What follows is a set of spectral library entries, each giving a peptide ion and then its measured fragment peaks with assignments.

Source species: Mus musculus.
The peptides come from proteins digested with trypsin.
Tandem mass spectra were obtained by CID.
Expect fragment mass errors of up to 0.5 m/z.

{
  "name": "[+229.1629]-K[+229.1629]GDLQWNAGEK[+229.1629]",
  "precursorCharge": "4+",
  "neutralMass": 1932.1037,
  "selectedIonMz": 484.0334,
  "peaks": [[187.10, 2], [244.43, 2], [253.17, 1], [281.74, 10, "y3^2+"], [304.19, 1], [317.16, 6, "y4^2+"], [330.78, 1], [374.18, 2], [375.25, 1], [376.20, 31, "y1"], [377.14, 6, "y1 iso1"], [389.66, 2], [395.20, 1], [396.29, 3], [428.58, 1], [434.42, 22], [449.21, 1], [450.56, 1], [451.93, 3], [458.04, 100, "y6-18^2+ or b8^3+"], [461.62, 2], [462.29, 3], [463.18, 4], [465.09, 1], [467.59, 2], [471.40, 9], [475.32, 10], [477.09, 29], [478.60, 2], [479.80, 14], [500.64, 6, "b5^2+"], [501.25, 6], [505.15, 11, "y2"], [506.20, 3, "y2 iso1"], [510.63, 2], [514.37, 25], [520.11, 27], [523.22, 2], [538.37, 1], [541.02, 1], [544.06, 2], [562.08, 26, "y3"], [563.11, 8, "y3 iso1"], [564.15, 2], [574.94, 2], [593.85, 6, "b6^2+"], [594.76, 2], [602.26, 1], [633.11, 5, "y4"], [640.99, 1], [646.36, 1], [647.83, 1], [651.05, 19, "b7^2+"], [675.00, 1], [677.28, 2], [686.52, 27, "b8^2+"], [706.28, 3], [714.98, 6, "b9^2+"]]
}
Confidence: high

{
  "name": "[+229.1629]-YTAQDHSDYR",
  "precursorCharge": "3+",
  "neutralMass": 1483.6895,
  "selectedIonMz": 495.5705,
  "peaks": [[175.15, 2], [272.19, 3], [300.24, 5], [303.28, 3], [330.58, 1], [338.28, 48, "y2"], [339.43, 10], [345.98, 1], [405.24, 2], [432.28, 2], [445.22, 3], [450.26, 1], [452.07, 1], [459.28, 4], [460.33, 7], [464.91, 1], [469.21, 2], [473.46, 11, "b6^2+"], [474.68, 1], [477.72, 2], [483.80, 2], [486.75, 6], [489.67, 15, "p-18^3+"], [516.91, 3, "b7^2+"], [530.33, 4], [540.15, 3, "y4"], [559.26, 2], [565.42, 13, "b3"], [574.27, 100, "b8^2+"], [575.46, 2], [586.29, 3], [677.29, 1], [688.28, 3], [690.28, 9], [691.34, 3], [693.26, 1], [792.25, 1], [808.26, 4, "b5"], [809.34, 1, "b5 iso1"], [816.35, 3], [833.33, 1]]
}
Confidence: high